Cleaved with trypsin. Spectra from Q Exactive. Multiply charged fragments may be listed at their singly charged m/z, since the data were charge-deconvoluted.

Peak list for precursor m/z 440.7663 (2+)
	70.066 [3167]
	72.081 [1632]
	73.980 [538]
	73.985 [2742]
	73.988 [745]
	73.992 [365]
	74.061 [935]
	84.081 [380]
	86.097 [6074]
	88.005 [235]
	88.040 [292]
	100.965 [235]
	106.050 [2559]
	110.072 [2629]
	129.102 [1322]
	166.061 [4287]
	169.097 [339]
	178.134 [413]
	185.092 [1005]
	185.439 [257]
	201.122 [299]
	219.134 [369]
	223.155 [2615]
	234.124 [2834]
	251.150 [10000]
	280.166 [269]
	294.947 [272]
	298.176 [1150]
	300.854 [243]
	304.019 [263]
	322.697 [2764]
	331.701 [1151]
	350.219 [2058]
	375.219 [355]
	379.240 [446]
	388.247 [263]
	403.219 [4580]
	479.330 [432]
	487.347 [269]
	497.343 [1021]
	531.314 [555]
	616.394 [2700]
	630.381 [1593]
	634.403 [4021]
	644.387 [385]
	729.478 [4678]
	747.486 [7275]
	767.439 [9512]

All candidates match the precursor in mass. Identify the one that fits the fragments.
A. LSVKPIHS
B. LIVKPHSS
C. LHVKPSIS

C, i.e. LHVKPSIS.

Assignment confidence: 99%
Interpreted peaks:
* 70.07 = immonium P
* 72.08 = immonium V
* 84.08 = immonium K-NH3
* 86.10 = immonium L/I
* 88.04 = y1-H2O
* 106.05 = y1
* 110.07 = immonium H
* 185.09 = int(PS)
* 201.12 = y2-H2O
* 219.13 = y2
* 223.16 = a2
* 251.15 = b2
* 280.17 = int(PSI-H2O)
* 298.18 = int(PSI)
* 322.70 = b6-H2O(2+)
* 331.70 = b6(2+)
* 350.22 = b3
* 375.22 = y7-H2O(2+)
* 379.24 = b7-H2O(2+)
* 388.25 = b7(2+)
* 403.22 = y4
* 531.31 = y5
* 630.38 = y6
* 644.39 = b6-H2O
* 767.44 = y7